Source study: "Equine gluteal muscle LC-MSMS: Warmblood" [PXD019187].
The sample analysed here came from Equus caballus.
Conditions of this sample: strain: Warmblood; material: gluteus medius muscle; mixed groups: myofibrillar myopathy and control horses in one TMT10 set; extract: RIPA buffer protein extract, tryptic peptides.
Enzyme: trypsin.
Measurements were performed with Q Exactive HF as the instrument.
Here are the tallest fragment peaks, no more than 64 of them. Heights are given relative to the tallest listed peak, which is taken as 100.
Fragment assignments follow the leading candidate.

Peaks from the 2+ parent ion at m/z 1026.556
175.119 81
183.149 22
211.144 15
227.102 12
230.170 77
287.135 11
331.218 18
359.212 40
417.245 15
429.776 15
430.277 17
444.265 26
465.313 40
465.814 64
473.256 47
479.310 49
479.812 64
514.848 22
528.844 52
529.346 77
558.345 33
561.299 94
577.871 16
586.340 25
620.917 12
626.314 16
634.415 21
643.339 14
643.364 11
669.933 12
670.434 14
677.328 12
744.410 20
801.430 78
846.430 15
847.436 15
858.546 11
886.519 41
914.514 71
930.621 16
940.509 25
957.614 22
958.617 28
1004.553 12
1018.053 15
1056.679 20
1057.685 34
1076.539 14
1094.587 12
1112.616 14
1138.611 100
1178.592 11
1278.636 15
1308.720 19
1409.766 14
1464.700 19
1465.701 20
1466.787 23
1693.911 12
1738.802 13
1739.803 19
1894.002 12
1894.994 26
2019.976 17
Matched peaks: [(175.119, "y1"), (417.245, "y3"), (643.339, "y5"), (940.509, "y8"), (1138.611, "y10"), (1466.787, "y14"), (1693.911, "y16"), (359.212, "b1"), (473.256, "b2"), (586.340, "b3"), (643.364, "b4"), (744.410, "b5"), (801.430, "b6"), (914.514, "b7"), (1112.616, "b9"), (287.135, "y2-NH3"), (561.299, "y10-NH3 2+"), (331.218, "a1"), (558.345, "a3"), (886.519, "a7"), (1018.053, "precursor-NH3 2+"), (183.149, "int(IP-CO)"), (211.144, "int(IP)"), (227.102, "int(PE)"), (230.170, "cleaved tag")]
Top candidate: [TMT6plex]-ENLGTGIPTPVTPEIER [very high]
Modified residues: a TMT 6/10/11-plex tag on the N-terminus | Calculated monoisotopic mass: 2051.1102 Da | Bond coverage: 11 of 16 | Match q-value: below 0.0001 | From protein: Nebulin (NEB, F6U1P4) | Protein positions: 7430-7446 | Order not fixed by the main ion series: P8-T9, P10-T12, P13-E14, I15-E16
Another precursor seems to contribute: [TMT6plex]-VDK[TMT6plex]GVVPLAGTDGETTTQGLDGLSER [z=3] - b2 444.265, y8 846.430, b4 858.546, b5 957.614, b6 1056.679